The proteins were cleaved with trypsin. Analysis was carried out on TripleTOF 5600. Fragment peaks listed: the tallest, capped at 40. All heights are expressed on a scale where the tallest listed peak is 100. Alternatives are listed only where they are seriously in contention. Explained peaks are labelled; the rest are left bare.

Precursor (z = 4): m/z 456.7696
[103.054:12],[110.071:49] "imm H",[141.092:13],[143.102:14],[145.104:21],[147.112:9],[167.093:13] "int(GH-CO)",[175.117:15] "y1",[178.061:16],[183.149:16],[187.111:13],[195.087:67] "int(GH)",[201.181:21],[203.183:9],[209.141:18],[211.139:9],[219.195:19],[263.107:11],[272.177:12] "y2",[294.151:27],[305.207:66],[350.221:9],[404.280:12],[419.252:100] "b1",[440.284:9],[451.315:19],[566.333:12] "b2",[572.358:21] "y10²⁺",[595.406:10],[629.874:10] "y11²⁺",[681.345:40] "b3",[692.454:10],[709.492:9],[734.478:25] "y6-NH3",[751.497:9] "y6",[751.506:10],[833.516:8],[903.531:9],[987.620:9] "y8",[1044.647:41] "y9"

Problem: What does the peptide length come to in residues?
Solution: A total of 13 residues.

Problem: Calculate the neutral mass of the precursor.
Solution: The m/z less the proton mass (1.00728), all multiplied by 4, is 1823.049 Da.

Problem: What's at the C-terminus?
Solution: Arginine (R).

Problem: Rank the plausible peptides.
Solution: [iTRAQ8plex]-NFDVGHVPIRLPR
How sure: very high

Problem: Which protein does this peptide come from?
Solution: Methionine aminopeptidase 2 (METAP2, P50579), residues 386 to 398.